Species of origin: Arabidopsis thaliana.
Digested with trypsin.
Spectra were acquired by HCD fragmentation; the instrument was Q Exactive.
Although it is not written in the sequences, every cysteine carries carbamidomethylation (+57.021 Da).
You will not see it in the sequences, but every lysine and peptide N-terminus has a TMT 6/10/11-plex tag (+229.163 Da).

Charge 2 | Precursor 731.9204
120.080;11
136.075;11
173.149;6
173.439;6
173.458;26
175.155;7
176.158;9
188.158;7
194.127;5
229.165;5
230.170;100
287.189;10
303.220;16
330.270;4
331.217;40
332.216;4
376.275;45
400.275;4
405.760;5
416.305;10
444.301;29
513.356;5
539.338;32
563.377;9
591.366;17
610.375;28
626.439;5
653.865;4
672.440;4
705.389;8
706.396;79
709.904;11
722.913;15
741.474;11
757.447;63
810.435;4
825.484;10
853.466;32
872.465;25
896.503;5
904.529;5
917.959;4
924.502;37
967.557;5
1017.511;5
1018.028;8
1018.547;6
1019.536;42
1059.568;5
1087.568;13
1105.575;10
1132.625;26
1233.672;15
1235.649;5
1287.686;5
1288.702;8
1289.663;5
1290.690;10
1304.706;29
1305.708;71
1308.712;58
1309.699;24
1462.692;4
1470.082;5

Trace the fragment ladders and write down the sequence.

The neutral mass calculated from the precursor m/z 731.9204 and charge 2+ is 1461.826 Da.

y series, reading in from the C-terminus, initial value water plus a proton (19.018):
y1 376.275: +357.257 = K(+229.16)
y2 539.338: +163.063 = Y
y3 610.375: +71.037 = A
y4 757.447: +147.072 = F
y5 872.465: +115.018 = D
y6 1019.536: +147.071 = F
y7 1132.625: +113.089 = L/I
Difference between MH+ and the last y ion: 330.21 = T with the terminal +229.16

The b ladder begins at 1.007 (a proton) and is read from the N-terminus:
b1 331.217: +330.210 = T with the terminal +229.16
b2 444.301: +113.084 = L/I
b3 591.366: +147.065 = F
b4 706.396: +115.030 = D
b5 853.466: +147.070 = F
b6 924.502: +71.036 = A
b7 1087.568: +163.066 = Y
Subtracting water and the last b ion from MH+: 357.25 = K(+229.16)

Spectrum assigned to TLFDFAYK (calc. 1461.827 Da). Telling L from I takes more than these masses.

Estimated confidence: 0.99
Assigned peaks: 120.080 Imm-F, 136.075 Imm-Y, 230.170 intact tag, 303.220 a1, 331.217 b1, 376.275 y1, 416.305 a2, 444.301 b2, 539.338 y2, 563.377 a3, 591.366 b3, 610.375 y3, 706.396 b4, 722.913 p-H2O²⁺, 757.447 y4, 853.466 b5, 872.465 y5, 896.503 a6, 924.502 b6, 1019.536 y6, 1059.568 a7, 1087.568 b7, 1132.625 y7